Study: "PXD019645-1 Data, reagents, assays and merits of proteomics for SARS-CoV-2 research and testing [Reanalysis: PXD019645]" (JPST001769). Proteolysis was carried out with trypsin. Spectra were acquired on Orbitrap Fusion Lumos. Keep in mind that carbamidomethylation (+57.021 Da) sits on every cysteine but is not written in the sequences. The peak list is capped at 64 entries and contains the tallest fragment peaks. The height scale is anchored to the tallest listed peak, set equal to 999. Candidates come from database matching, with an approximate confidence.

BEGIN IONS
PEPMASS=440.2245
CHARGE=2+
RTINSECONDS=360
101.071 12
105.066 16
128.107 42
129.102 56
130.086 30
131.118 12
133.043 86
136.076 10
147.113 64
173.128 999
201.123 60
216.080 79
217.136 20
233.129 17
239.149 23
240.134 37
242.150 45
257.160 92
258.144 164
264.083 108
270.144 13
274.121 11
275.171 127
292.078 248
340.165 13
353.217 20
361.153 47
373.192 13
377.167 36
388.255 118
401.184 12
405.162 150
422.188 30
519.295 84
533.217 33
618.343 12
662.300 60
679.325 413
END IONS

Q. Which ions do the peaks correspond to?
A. 147.11 (y1), 275.17 (y2), 388.26 (y3), 519.30 (y4), 679.33 (y5), 340.17 (y5²⁺), 201.12 (b2), 361.15 (b3), 129.10 (y1-H2O), 130.09 (y1-NH3), 257.16 (y2-H2O), 258.14 (y2-NH3), 662.30 (y5-NH3), 173.13 (a2), 242.15 (int IQ), 264.08 (int CM-CO), 274.12 (int IC), 292.08 (int CM), 373.19 (int MIQ), 405.16 (int ICM), 533.22 (int CMIQ), 101.07 (imm(Q)), 133.04 (imm(C(cam)))

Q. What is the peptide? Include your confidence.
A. SICMIQK
Est. probability: 0.99

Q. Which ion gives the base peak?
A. Peak at m/z 173.128, assigned a2: the first 2 residues (SI), charge 1+, minus CO.

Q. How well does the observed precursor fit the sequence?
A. The error is -1.1 ppm relative to the theoretical m/z of 440.2250.

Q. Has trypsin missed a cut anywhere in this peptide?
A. No.

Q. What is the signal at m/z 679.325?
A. m/z: 679.325 | Ion: y5 | Description: the last 5 residues (CMIQK), charge 1+